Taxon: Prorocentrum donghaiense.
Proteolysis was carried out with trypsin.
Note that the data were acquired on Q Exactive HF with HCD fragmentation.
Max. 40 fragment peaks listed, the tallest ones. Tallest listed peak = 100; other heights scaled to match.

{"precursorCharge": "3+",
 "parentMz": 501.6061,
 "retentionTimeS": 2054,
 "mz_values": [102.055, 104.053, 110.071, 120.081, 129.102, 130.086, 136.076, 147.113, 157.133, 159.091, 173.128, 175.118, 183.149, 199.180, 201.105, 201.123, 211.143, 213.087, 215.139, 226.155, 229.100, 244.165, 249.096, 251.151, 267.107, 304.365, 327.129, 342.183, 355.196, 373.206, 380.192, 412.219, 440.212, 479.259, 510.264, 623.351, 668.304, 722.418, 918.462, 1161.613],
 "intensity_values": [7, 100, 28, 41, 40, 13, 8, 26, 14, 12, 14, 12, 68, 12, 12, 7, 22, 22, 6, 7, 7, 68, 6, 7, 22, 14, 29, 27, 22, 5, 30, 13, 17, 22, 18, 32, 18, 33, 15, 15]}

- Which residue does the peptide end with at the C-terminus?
  Lysine, written K.

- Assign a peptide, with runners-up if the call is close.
  MPLPDNIVIHEPK
P(correct): 99%
Alternative assignments: -

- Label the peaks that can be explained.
  104.05 immonium M
183.15 int. PL-CO
244.17 y2
129.10 y1-H2O
722.42 y6
623.35 y5
380.19 int. IHE
327.13 int. PDN
110.07 immonium H
342.18 b3
147.11 y1
211.14 int. PL
355.20 y3-H2O
267.11 int. HE
213.09 int. PD
479.26 int. VIHE
510.26 y4
668.30 b6
440.21 int. LPDN
1161.61 y10
130.09 y1-NH3
201.11 a2
251.15 int. IH
226.16 y2-H2O
229.10 b2
102.06 immonium E
249.10 int. HE-H2O
373.21 y3

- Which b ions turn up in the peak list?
  b2, b3 and b6.

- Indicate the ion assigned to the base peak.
  You are looking at immonium M at m/z 104.053, which corresponds to the immonium ion of methionine.